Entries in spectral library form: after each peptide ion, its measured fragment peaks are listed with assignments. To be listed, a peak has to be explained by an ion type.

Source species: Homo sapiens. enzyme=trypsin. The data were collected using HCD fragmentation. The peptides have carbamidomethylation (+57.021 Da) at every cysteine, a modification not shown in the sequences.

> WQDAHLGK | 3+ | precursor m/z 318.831
74.061   0.09 = y1++
84.045   0.21 = Imm-Q-NH3
84.081   1.00 = Imm-K-NH3
86.097   0.95 = Imm-L/I
88.040   0.07 = Imm-D
101.071   0.09 = Imm-Q
101.108   0.09 = Imm-K
110.072   0.67 = Imm-H
129.102   0.80 = y1-H2O
130.086   0.41 = y1-NH3
147.113   0.53 = y1
159.092   0.90 = Imm-W
186.124   0.17 = y2-H2O
187.107   0.08 = y2-NH3
204.134   0.62 = y2
227.642   0.21 = y4++
263.161   0.19 = y5++
313.156   0.10 = p-NH3+++
317.218   0.35 = y3
320.675   0.08 = y6++
375.697   0.19 = y7-H2O++
376.190   0.47 = y7-NH3++
454.276   0.07 = y4
P(correct): 0.99

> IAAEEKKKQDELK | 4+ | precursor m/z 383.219
102.055   0.14 = Imm-E
115.087   0.61 = internal AA-CO
129.102   1.00 = y1-H2O
130.086   0.30 = y1-NH3
143.082   0.43 = internal AA
147.113   0.39 = y1
157.134   0.21 = a2
173.092   0.17 = internal AE-CO
185.128   0.12 = b2
201.087   0.13 = internal AE
242.186   0.04 = y2-H2O
257.197   0.05 = internal KK
259.093   0.03 = internal EE
260.197   0.37 = y2
272.124   0.05 = internal AAE
371.229   0.07 = y3-H2O
389.240   0.08 = y3
425.570   0.05 = y10+++
444.762   0.04 = y7++
449.249   0.62 = y11+++
472.928   0.85 = y12+++
504.266   0.05 = y4
508.809   0.19 = y8++
564.325   0.19 = y9-H2O++
573.330   0.24 = y9++
615.299   0.03 = y5-NH3
628.846   0.38 = y10-H2O++
632.324   0.07 = y5
635.836   0.10 = b11++
637.851   0.55 = y10++
664.366   0.05 = y11-H2O++
664.863   0.06 = y11-NH3++
673.370   0.41 = y11++
742.408   0.04 = y6-H2O
760.420   0.11 = y6
870.504   0.03 = y7-H2O
888.516   0.08 = y7
P(correct): 0.99

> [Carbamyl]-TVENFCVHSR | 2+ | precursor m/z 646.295
145.061   0.19 = b1
175.119   0.21 = y1
201.123   0.21 = internal VE-CO
226.118   0.50 = b2-H2O
229.117   0.10 = internal VE
244.093   0.09 = internal EN
244.128   0.11 = b2
262.150   0.29 = y2
373.173   0.13 = b3
399.210   0.44 = y3
460.217   0.11 = y7++
498.278   0.25 = y4
515.730   0.18 = b8++
516.225   0.13 = y8-NH3++
524.732   0.19 = y8++
574.267   0.13 = y9++
616.279   0.10 = b5-H2O
634.280   0.12 = b5
637.779   0.10 = p-NH3++
658.308   0.57 = y5
805.377   0.58 = y6
919.419   0.91 = y7
1030.448   0.17 = b8
1031.439   0.24 = y8-NH3
1048.463   1.00 = y8
1147.537   0.16 = y9
P(correct): 0.99